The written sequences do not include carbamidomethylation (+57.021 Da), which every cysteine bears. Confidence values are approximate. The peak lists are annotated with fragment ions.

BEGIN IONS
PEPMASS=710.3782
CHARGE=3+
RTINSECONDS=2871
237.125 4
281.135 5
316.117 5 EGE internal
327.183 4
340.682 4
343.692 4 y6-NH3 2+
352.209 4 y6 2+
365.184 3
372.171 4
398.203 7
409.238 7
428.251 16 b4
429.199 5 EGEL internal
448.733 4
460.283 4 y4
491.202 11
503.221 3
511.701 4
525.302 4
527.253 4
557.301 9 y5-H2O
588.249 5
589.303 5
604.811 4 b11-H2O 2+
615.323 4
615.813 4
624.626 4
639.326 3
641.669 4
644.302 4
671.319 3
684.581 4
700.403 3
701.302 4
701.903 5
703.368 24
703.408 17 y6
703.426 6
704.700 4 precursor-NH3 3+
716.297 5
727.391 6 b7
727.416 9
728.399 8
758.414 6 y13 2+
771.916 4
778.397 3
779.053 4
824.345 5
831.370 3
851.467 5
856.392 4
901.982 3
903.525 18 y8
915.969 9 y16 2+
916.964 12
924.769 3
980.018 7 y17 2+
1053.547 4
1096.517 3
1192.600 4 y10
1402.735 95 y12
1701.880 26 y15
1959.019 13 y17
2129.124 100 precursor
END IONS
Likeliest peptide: GLKEGELPICESLKDTIAR
Confidence: firm, 99%
Other candidates: none
Mods: only the fixed ones
Chemical formula: C91H157N25O31S
Monoisotopic mass: 2128.1198 Da
Precursor error: -3.3 ppm
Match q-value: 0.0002
Precursor neutral mass: 2128.113 Da
Order not fixed by the main ion series: G1-L2, G5-E6, P8-I9, C10-E11, S12-L13, K14-D15, T16-R19

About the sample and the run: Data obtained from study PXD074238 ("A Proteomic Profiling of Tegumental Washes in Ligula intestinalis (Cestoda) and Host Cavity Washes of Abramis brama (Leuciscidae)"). Experimental condition: extract: PBS wash with protease inhibitors. The protease used was trypsin. What were the spectra measured on? timsTOF Pro.